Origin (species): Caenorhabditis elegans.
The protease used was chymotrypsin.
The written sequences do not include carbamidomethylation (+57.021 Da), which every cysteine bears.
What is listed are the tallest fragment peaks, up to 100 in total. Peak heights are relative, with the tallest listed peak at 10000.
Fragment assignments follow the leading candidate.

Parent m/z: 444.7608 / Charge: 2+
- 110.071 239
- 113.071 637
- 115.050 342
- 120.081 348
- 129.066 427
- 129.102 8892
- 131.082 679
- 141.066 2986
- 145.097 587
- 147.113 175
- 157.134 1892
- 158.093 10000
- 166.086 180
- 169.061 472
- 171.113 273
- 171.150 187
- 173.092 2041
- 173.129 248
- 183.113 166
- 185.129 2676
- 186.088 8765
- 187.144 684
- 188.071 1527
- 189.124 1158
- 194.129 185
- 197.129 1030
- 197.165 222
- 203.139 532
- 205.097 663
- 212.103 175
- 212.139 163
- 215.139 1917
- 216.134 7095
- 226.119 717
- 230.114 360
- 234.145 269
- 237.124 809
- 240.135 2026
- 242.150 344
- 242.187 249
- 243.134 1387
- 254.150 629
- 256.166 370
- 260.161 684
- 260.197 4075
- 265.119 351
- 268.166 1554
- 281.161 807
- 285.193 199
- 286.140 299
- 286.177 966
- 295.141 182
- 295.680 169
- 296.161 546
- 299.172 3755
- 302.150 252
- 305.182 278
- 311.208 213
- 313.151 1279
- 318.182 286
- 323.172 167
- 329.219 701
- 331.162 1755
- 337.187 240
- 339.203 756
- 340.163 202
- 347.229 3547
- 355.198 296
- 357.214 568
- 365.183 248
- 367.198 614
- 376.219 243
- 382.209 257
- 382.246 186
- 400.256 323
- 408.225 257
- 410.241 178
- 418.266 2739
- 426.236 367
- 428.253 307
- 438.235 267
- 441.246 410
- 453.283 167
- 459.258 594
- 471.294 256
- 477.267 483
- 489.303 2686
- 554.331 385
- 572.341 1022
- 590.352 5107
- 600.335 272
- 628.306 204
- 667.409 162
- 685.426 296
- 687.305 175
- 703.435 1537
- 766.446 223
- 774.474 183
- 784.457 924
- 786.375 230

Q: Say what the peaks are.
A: y2 +KL = 260.20 | y3 +S = 347.23 | y4 +A = 418.27 | y5 +A = 489.30 | y6 +T = 590.35 | y6^2 = 295.68 | y7 +I = 703.44 | y8 +A = 774.47 | b2 +NA = 186.09 | b3 +I = 299.17 | y2-H2O = 242.19 | y3-H2O = 329.22 | y4-H2O = 400.26 | y5-H2O = 471.29 | y6-H2O = 572.34 | y7-H2O = 685.43 | b2-NH3 = 169.06 | b3-H2O = 281.16 | b4-H2O = 382.21 | a2 = 158.09 | int. TA-CO = 145.10 | int. AI-CO = 157.13 | int. TA = 173.09 | int. AI = 185.13 | int. IT-CO = 187.14 | int. IT-H2O = 197.13 | int. AAS-H2O = 212.10 | int. IT = 215.14 | int. SK = 216.13 | int. AAS = 230.11 | int. AIT-H2O = 268.17 | int. AIT = 286.18 | int. TAAS = 331.16 | int. AITA = 357.21

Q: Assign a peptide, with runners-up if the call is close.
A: NAITAASKL (secure)